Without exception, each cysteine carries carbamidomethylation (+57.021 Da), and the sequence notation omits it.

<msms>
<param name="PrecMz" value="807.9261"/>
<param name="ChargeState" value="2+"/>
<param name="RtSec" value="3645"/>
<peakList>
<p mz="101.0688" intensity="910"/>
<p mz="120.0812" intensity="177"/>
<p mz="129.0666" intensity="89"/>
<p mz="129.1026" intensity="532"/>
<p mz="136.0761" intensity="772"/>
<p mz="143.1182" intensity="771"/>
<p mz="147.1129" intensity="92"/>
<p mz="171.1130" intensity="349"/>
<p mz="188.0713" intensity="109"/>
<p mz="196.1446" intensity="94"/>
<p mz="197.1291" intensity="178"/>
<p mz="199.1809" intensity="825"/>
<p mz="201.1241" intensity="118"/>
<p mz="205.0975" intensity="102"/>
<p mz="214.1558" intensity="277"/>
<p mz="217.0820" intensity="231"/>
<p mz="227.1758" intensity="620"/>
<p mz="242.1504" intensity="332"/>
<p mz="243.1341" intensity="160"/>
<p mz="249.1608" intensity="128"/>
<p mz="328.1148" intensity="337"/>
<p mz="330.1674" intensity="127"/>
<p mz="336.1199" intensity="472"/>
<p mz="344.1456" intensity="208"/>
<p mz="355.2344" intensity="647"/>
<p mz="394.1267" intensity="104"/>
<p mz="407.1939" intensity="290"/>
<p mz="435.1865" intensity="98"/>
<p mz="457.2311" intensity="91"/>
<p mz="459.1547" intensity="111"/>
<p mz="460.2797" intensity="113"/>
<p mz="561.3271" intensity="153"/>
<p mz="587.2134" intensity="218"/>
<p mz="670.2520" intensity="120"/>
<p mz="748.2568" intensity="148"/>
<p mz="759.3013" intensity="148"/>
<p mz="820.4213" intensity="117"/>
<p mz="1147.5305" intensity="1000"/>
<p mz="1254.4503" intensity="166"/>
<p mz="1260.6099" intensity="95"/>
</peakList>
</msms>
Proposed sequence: LLQLPDDMQTALEK
Probability correct: 99%
PTMs: none
Formula: C70H119N17O24S
Precursor error: +2.6 ppm
Matched intensity: 42%
Bonds covered: 7 of 13
Precursor neutral mass: 1613.838 Da
Annotated peaks:
y10	1147.53
a2	199.18
b3	355.23
b2	227.18
y1-H2O	129.10
int PDD	328.11
int PDDMQ	587.21
y5	561.33
y7	820.42
y4	460.28
int PDDM	459.15
y11	1260.61
y1	147.11

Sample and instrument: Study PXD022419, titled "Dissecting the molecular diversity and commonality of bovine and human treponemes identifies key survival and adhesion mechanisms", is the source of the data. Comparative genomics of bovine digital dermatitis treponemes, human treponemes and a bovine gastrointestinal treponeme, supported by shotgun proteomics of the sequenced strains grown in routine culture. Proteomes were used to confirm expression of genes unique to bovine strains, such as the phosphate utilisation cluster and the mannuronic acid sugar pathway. The sample was digested using trypsin. Analysis was carried out on Q Exactive.